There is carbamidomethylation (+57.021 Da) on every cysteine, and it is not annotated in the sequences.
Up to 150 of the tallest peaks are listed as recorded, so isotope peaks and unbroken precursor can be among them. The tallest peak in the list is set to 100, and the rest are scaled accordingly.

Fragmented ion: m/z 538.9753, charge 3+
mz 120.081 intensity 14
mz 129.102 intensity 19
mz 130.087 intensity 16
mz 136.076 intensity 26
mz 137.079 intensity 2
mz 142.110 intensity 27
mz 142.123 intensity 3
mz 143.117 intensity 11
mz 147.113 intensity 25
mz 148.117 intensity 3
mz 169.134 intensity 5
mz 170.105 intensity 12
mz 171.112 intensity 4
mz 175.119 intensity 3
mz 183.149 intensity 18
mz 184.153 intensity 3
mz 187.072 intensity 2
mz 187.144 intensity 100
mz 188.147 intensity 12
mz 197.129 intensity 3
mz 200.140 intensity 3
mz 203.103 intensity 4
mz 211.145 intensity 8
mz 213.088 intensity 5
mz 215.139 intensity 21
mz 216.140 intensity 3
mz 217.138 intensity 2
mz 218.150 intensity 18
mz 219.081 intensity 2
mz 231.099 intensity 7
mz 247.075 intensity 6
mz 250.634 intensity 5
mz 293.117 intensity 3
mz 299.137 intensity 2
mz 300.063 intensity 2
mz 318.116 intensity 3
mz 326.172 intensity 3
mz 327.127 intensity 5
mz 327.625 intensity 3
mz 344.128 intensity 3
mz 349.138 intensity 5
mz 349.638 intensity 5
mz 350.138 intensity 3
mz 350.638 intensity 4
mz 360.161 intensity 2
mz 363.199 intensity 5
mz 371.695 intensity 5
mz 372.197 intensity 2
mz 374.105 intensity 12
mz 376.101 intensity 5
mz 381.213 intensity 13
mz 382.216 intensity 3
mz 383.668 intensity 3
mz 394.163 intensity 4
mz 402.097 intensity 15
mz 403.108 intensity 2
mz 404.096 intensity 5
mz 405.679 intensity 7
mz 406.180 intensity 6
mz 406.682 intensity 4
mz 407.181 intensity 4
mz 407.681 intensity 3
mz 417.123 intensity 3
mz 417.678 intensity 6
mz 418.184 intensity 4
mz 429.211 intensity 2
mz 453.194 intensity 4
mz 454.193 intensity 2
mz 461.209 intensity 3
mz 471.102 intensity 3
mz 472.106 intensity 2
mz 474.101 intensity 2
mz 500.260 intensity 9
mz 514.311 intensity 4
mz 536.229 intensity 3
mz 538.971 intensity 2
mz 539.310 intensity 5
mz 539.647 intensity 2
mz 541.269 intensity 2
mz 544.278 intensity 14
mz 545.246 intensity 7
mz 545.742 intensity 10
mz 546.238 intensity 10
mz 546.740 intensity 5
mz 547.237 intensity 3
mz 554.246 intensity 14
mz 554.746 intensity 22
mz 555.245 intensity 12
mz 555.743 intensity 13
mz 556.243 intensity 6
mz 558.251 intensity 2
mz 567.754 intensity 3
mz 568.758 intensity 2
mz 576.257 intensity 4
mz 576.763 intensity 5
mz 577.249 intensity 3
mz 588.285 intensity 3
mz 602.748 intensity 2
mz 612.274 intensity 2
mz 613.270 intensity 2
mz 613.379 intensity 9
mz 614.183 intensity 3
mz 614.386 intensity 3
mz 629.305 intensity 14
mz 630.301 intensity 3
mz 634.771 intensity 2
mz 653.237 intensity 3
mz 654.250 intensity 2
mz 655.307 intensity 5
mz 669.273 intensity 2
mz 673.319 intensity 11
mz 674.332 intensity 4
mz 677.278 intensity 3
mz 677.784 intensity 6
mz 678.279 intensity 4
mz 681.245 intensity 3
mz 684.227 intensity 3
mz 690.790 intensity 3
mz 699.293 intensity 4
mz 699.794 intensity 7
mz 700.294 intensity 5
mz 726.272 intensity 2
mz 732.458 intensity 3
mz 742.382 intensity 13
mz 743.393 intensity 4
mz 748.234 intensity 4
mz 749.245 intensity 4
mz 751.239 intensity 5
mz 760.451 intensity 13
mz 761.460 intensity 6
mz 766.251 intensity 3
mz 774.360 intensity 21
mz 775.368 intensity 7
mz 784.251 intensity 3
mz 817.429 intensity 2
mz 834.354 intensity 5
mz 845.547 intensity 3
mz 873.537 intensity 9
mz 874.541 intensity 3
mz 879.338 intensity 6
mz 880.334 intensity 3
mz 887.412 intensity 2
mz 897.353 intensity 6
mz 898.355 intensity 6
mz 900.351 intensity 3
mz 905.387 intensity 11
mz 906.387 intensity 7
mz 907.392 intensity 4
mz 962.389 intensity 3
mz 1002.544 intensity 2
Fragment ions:
y1: 175.12
y3: 363.20
y4: 500.26
y4++: 250.63
y5: 629.31
y6: 742.38
y6++: 371.70
y8: 1002.54
b4: 514.31
b5: 613.38
b6: 760.45
b7: 873.54
y5-NH3: 612.27
a6: 732.46
F immonium: 120.08
y6++ isotope: 372.20
b5 isotope: 614.39
b6 isotope: 761.46
b7 isotope: 874.54
Proposed sequence: RPFLVFILEHSTR [0.90]
Mods: none
Formula: C76H119N21O18
Precursor error: -0.1 ppm
Explained intensity: 12%
Backbone bonds with an ion: 8 of 12
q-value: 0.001
From protein: Serpin domain-containing protein (LOC127368456, A0A8C4H2Q1)
Peptide ends: one end was not made by the enzyme

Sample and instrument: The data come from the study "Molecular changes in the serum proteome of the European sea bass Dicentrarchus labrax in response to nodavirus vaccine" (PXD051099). Organism(s): Dicentrarchus labrax. Serum proteins run briefly into SDS-PAGE, excised as a single band, trypsin digested; peptides separated by reverse-phase nanoLC (Vanquish Neo) and analysed label-free on an Orbitrap Exploris 480. Conditions of this sample: material: blood serum. Digestion enzyme: trypsin. Data were collected on Orbitrap Exploris 480.